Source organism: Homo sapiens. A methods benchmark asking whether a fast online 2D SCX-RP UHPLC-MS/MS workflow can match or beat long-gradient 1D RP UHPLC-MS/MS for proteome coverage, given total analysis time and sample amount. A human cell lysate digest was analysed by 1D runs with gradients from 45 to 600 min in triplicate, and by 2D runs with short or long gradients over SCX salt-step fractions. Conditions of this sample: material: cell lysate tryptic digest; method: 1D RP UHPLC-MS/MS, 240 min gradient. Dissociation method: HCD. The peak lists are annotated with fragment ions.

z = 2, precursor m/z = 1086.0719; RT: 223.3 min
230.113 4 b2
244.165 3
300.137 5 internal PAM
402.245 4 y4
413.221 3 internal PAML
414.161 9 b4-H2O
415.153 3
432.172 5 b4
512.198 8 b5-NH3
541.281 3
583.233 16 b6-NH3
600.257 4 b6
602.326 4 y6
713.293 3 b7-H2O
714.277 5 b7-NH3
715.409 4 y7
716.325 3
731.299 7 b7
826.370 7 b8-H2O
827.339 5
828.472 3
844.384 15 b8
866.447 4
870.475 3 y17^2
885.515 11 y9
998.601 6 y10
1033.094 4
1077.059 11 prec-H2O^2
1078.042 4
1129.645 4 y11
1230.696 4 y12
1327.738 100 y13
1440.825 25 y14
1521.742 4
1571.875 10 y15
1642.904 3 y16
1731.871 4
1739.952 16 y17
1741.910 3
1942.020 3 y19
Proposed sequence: QTSDPAMLPTMIGLLAEAGVR
Conf.: confident
Could also be: none
Monoisotopic mass: 2170.1126 Da
Precursor mass error: +7.7 ppm
Source protein: D-3-phosphoglycerate dehydrogenase (PHGDH, O43175)
Residues: 471-491
Taxon: Homo sapiens
Order not shown by the fragments: Q1-T2, S3-D4, G13-L14, A16-E17, A18-R21